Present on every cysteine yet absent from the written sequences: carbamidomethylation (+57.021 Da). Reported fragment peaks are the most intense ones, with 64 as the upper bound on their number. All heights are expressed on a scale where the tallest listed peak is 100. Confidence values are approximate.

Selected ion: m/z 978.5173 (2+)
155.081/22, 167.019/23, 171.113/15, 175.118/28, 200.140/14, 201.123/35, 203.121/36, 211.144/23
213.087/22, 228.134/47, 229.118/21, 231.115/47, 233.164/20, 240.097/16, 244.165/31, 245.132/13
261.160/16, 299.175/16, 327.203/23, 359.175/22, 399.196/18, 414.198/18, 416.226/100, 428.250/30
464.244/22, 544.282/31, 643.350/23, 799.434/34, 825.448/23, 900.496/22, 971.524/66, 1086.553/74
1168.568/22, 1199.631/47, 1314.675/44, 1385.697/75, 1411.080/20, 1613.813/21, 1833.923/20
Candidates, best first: {"VMINLADLDATGVVQPGSR": "almost certain"}
PTMs: none | Chemical formula: C83H142N24O28S | Calculated monoisotopic mass: 1955.0146 Da | Mass error: +2.8 ppm | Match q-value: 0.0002 | Stretches of unproven order: V1-M2, I3-L5, G12-V13, P16-S18
Identified fragments: 175.118 is y(1), 416.226 is y(4), 544.282 is y(5), 643.350 is y(6), 799.434 is y(8), 900.496 is y(9), 971.524 is y(10), 1086.553 is y(11), 1199.631 is y(12), 1314.675 is y(13), 1385.697 is y(14), 231.115 is b(2), 399.196 is y(4)-NH3, 203.121 is a(2), 155.081 is PG internal, 200.140 is IN-CO internal, 201.123 is DL-CO internal, 228.134 is IN internal, 229.118 is DL internal, 245.132 is MI internal, 327.203 is VVQ internal, 359.175 is MIN internal, 414.198 is NLAD internal

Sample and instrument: Digestion enzyme: trypsin. Fragmentation: HCD; instrument: Q Exactive.